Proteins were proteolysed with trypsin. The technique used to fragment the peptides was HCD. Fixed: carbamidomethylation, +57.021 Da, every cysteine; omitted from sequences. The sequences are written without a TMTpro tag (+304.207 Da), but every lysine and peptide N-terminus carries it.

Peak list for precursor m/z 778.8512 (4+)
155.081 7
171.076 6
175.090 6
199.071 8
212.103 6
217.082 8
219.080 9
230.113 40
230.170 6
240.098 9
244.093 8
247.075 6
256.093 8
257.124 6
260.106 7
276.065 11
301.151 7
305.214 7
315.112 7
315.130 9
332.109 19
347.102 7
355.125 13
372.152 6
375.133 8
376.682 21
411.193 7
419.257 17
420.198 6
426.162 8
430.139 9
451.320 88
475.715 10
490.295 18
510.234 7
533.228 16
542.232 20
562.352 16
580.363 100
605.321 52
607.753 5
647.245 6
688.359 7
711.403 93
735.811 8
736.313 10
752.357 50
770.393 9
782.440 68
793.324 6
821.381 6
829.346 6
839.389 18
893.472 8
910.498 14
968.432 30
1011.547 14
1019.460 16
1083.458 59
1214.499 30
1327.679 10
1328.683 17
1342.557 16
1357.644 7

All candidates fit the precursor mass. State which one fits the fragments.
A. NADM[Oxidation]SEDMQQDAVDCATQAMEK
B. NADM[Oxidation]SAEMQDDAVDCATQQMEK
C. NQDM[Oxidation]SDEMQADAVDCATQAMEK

It's A: NADM[Oxidation]SEDMQQDAVDCATQAMEK.

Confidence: confident
Peak assignments:
| m/z | ion |
|---|---|
| 199.071 | SE-H2O internal |
| 212.103 | TQ-H2O internal |
| 217.082 | SE internal |
| 219.080 | DM-CO internal |
| 230.113 | TQ internal |
| 244.093 | QD internal |
| 247.075 | DM internal |
| 257.124 | QQ internal |
| 260.106 | MQ internal |
| 276.065 | DC internal |
| 301.151 | ATQ internal |
| 305.214 | tag ion |
| 315.130 | QDA internal |
| 332.109 | SED internal |
| 347.102 | DCA internal |
| 372.152 | QQD internal |
| 375.133 | DMQ internal |
| 419.257 | b_1 |
| 451.320 | y_1 |
| 490.295 | b_2 |
| 562.352 | y_2-H2O |
| 580.363 | y_2 |
| 605.321 | b_3 |
| 688.359 | b_4-CH4SO |
| 711.403 | y_3 |
| 752.357 | b_4 |
| 782.440 | y_4 |
| 821.381 | b_5-H2O |
| 839.389 | b_5 |
| 893.472 | y_5-NH3 |
| 910.498 | y_5 |
| 968.432 | b_6 |
| 1011.547 | y_6 |
| 1019.460 | b_7-CH4SO |
| 1083.458 | b_7 |
| 1214.499 | b_8 |
| 1342.557 | b_9 |
| 1357.644 | y_9 |